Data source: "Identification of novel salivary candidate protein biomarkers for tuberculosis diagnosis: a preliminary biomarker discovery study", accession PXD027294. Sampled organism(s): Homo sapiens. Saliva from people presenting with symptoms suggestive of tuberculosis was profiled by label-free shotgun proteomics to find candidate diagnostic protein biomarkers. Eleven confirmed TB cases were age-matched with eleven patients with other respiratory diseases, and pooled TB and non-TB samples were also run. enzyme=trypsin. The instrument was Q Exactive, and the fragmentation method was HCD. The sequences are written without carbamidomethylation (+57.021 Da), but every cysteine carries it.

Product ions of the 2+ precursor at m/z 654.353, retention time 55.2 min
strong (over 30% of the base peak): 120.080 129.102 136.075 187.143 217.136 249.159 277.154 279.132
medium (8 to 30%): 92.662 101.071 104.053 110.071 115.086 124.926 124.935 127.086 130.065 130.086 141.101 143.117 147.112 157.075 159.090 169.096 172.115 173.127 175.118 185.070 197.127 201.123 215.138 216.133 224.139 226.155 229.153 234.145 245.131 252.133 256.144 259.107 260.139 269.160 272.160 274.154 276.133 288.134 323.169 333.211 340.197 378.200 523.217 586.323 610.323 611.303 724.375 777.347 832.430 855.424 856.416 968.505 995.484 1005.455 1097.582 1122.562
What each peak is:
147.112 y1 +K
234.145 y2 +S
333.211 y3 +V
611.303 y5 +YD
855.424 y7 +MI
968.505 y8 +L
169.096 b2 +AP
340.197 b3 +K(+43.01)
129.102 y1-H2O
130.086 y1-NH3
216.133 y2-H2O
610.323 y10-NH3^2+
323.169 b3-NH3
141.101 a2
523.217 int. MIYD
104.053 imm M
136.075 imm Y
Best match: APK(+43.01)LMIYDVSK [90%]
Modified residues: carbamylation on K3
Molecular formula: C59H98N14O17S
Share of listed intensity explained: 29%
Bond coverage: 7 of 10
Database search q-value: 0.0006
Observed mass: 1306.691 Da
Residues the ladder does not order: A1-P2, M5-I6, Y7-D8